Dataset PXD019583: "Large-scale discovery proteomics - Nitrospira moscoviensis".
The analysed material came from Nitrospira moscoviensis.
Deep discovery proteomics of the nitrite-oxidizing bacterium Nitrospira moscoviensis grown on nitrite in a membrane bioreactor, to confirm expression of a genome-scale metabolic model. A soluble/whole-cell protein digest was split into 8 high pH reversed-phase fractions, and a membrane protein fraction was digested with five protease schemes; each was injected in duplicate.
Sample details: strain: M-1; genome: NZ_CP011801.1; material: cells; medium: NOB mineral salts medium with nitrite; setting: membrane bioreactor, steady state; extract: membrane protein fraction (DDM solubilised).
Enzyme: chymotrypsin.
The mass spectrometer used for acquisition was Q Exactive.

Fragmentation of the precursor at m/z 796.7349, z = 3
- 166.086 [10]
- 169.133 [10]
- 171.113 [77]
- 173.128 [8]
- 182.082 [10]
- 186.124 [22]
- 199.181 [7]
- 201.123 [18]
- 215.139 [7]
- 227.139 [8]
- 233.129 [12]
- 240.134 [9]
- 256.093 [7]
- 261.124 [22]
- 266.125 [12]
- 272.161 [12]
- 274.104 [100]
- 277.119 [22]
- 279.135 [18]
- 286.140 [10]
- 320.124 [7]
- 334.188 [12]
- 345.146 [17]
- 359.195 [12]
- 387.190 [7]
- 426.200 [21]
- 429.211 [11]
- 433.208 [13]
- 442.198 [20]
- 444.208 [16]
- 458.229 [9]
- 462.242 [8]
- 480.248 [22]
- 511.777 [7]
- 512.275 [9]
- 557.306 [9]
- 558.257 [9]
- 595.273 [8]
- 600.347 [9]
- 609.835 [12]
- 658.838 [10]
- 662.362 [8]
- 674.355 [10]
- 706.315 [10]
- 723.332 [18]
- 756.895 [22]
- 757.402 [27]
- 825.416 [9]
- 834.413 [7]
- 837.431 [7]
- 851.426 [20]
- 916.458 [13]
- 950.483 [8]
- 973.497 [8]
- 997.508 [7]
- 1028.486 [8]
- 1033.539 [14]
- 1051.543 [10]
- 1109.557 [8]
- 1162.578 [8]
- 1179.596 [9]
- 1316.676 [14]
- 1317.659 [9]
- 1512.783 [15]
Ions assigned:
ion	m/z
y1	166.086
y4	480.248
y5	595.273
y7	723.332
y8	851.426
y9	950.483
y10	1051.543
y11	1179.596
y12	1316.676
y12^2	658.838
y14	1512.783
y14^2	756.895
y17^2	916.458
y21^2	1109.557
b2	171.113
b3	272.161
b5	444.208
y2-H2O	277.119
y4-H2O	462.242
y7-NH3	706.315
y10-H2O	1033.539
y11-NH3	1162.578
b5-H2O	426.200
int(VT-CO)	173.128
int(KG)	186.124
int(VT)	201.123
int(TGD-H2O)	256.093
int(HQ)	266.125
int(TGD)	274.104
int(GDL)	286.140
int(GFD)	320.124
int(PVH)	334.188
int(TGDL)	387.190
int(DLGF)	433.208
int(PVHQTV)	662.362
y14^2 13C	757.402
Candidates:
  AVTGDLGFDPVHQTVKGADGKEF: 0.99
Modified residues: none
Explained intensity: 68%
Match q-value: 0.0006
Precursor neutral mass: 2387.183 Da